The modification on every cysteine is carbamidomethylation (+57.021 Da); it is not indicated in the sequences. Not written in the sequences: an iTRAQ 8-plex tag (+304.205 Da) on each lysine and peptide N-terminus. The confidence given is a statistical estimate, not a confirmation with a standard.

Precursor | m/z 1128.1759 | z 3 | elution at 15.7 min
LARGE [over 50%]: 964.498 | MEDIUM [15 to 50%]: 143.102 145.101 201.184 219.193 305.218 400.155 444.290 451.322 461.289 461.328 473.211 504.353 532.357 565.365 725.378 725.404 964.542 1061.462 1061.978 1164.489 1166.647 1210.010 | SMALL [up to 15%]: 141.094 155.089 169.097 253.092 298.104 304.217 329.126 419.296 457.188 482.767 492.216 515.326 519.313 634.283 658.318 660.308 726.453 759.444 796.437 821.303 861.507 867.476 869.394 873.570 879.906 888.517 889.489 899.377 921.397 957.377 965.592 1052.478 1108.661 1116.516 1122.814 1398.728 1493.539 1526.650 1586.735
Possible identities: {"RAPPYFECTCGDTFDHCPAACNK": "99%"}
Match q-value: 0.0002
Protein: Bowman-Birk type proteinase inhibitor B-II (P01067)
Taxon: Arachis hypogaea
Identified fragments:
305.218  cleaved tag
329.126  internal CPA
451.322  y1
461.328  b1
482.767  y6 2+
504.353  a2
515.326  b2-NH3
532.357  b2
565.365  y2
634.283  internal PPYFE
725.404  y3
726.453  b4
796.437  y4
867.476  y5
879.906  b12 2+
889.489  b5
921.397  b13-H2O 2+
964.498  y6
1052.478  b15-H2O 2+
1061.462  b15 2+
1061.978  b15 2+ iso1
1210.010  b17 2+
1586.735  b10

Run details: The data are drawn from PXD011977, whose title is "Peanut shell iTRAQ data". The sample was obtained from Arachis hypogaea. Digest: trypsin. What were the spectra measured on? TripleTOF 5600.